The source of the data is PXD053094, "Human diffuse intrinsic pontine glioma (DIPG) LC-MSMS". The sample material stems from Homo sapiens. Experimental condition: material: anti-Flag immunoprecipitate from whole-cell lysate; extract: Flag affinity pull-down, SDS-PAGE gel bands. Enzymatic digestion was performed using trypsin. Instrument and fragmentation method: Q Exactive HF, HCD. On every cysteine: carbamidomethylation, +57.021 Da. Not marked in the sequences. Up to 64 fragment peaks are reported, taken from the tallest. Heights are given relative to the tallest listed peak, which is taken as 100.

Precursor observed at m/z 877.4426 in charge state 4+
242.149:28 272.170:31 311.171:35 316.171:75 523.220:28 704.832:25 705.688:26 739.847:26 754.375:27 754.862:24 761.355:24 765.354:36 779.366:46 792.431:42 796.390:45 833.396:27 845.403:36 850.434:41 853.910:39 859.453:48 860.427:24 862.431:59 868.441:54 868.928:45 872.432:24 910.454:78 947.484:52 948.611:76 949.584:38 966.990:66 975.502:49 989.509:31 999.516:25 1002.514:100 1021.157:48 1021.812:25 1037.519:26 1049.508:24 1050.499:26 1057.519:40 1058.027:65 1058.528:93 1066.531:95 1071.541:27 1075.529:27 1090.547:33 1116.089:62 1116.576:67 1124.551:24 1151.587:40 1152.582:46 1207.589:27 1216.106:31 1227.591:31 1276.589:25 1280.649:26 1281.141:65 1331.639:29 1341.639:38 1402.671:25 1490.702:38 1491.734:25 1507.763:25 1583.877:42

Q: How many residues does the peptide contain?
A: Its length is 31 residues.

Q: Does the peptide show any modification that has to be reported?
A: Yep: oxidation on M6.

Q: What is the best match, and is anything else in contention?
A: MALIQM(ox)GSVEEAVQALIDLHNHDLGENHHLR, probability 95%

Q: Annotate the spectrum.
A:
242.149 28 internal IQ
272.170 31 ?
311.171 35 ?
316.171 75 b3
523.220 28 ?
704.832 25 ?
705.688 26 ?
739.847 26 y12 2+
754.375 27 ?
754.862 24 ?
761.355 24 b7
765.354 36 ?
779.366 46 ?
792.431 42 ?
796.390 45 y13 2+
833.396 27 ?
845.403 36 y7-NH3
850.434 41 ?
853.910 39 y14 2+
859.453 48 ?
860.427 24 ?
862.431 59 y7
868.441 54 ?
868.928 45 ?
872.432 24 ?
910.454 78 y15 2+
947.484 52 b9
948.611 76 ?
949.584 38 ?
966.990 66 y16 2+
975.502 49 y8
989.509 31 ?
999.516 25 ?
1002.514 100 y17 2+
1021.157 48 ?
1021.812 25 ?
1037.519 26 ?
1049.508 24 ?
1050.499 26 ?
1057.519 40 y18-H2O 2+
1058.027 65 y18-NH3 2+
1058.528 93 y18-NH3 2+ isotope
1066.531 95 y18 2+
1071.541 27 ?
1075.529 27 ?
1090.547 33 y9
1116.089 62 y19 2+
1116.576 67 ?
1124.551 24 ?
1151.587 40 y20 2+
1152.582 46 ?
1207.589 27 y21-NH3 2+
1216.106 31 y21 2+
1227.591 31 y10
1276.589 25 b12
1280.649 26 y22 2+
1281.141 65 y22 2+ isotope
1331.639 29 ?
1341.639 38 y11
1402.671 25 ?
1490.702 38 ?
1491.734 25 ?
1507.763 25 ?
1583.877 42 ?

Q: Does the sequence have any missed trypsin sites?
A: None were missed.